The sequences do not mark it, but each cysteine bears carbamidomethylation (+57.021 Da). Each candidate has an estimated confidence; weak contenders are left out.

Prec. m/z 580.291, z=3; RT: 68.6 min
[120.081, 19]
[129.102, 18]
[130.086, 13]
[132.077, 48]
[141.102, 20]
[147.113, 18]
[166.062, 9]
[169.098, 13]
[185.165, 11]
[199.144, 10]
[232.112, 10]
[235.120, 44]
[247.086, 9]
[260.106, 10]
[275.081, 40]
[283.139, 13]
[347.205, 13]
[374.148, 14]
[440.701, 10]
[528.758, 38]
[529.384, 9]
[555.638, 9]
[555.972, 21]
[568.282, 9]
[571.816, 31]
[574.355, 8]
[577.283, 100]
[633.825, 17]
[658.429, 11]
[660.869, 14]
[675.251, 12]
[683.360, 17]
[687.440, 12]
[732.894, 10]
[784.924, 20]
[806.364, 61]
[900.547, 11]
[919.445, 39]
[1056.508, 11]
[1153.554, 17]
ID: NCVVLPHIGSAEDATR
Reliability: near certain, 99%
Lower-ranked matches: none close
Share of listed intensity explained: 56% | Bonds covered: 8 of 15 | Protein match: Glyoxylate reductase/hydroxypyruvate reductase (NEMVEDRAFT_v1g185114, A7S382) | Neutral mass: 1737.851 Da | Order taken from the database: N1-C2, G9-D13, A14-R16
What each peak is:
* 199.14 = int VV
* 232.11 = int CV-CO
* 235.12 = int PH
* 247.09 = a2
* 260.11 = int CV
* 275.08 = b2
* 347.21 = y3
* 374.15 = b3
* 528.76 = y10++
* 577.28 = y11++
* 633.83 = y12++
* 683.36 = b6
* 732.89 = y14++
* 806.36 = y8
* 919.45 = y9
* 1056.51 = y10
* 1153.55 = y11

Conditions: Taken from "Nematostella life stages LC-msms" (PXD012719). Biological source: Nematostella vectensis. Protein cleavage by trypsin. Precursors were fragmented using HCD; instrument: Q Exactive.